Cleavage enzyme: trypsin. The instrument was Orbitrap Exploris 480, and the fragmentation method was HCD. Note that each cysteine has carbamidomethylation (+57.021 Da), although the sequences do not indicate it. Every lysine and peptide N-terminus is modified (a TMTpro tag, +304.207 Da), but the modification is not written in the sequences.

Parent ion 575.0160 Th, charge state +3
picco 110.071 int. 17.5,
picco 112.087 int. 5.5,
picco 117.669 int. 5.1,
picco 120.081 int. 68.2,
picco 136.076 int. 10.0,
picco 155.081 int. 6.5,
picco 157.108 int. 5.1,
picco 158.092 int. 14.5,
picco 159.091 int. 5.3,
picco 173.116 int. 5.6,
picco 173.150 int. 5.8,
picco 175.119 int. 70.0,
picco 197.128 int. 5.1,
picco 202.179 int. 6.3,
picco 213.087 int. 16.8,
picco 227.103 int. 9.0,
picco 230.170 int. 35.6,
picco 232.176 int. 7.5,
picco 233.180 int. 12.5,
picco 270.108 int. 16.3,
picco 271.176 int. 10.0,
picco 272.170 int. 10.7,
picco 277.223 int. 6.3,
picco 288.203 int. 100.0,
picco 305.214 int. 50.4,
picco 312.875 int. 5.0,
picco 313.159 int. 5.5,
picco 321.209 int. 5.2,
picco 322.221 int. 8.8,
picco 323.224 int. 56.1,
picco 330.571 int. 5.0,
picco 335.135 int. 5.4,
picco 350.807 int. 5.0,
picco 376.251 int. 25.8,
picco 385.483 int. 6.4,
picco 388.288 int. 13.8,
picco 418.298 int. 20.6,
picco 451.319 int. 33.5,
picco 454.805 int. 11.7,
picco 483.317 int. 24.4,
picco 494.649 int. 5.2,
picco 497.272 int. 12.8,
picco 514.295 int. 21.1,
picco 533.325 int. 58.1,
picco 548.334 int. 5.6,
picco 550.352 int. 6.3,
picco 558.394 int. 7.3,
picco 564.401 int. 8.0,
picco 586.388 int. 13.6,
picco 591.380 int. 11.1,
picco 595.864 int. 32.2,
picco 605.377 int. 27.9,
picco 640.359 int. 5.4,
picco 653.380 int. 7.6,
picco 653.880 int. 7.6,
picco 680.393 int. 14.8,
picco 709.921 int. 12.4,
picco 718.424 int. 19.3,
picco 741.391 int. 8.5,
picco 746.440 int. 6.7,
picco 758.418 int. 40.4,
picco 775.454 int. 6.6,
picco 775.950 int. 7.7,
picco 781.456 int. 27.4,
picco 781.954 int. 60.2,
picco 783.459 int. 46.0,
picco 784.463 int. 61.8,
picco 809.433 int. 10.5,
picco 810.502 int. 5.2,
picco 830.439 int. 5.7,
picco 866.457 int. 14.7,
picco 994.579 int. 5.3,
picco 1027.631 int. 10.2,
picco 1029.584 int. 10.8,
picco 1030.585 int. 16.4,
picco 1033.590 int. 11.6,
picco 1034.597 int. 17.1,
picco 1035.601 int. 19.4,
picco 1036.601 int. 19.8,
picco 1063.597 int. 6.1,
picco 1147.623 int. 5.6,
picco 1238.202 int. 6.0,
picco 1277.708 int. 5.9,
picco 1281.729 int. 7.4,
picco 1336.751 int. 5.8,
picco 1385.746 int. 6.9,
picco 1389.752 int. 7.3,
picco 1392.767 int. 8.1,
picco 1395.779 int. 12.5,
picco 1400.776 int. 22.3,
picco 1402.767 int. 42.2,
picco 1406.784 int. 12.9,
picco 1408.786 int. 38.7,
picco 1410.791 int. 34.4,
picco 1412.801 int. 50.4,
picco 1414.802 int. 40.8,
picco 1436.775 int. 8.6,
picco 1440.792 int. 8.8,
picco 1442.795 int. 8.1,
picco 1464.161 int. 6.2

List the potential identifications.
* LDKPFPELR [confident]

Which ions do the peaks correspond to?
mz,ion
112.09,imm(R-NH3)
120.08,imm(F)
157.11,y1-H2O
158.09,y1-NH3
175.12,y1
271.18,y2-NH3
288.20,y2
305.21,tag ion
418.30,b1
483.32,b3++
497.27,y4-NH3
514.30,y4
533.33,b2
595.86,y7++
605.38,b5++
653.38,y8++
653.88,y8++ isotope
718.42,b7++
741.39,y6-NH3
758.42,y6

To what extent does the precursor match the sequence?
m/z calculated: 575.0181. Resulting error: -3.7 ppm.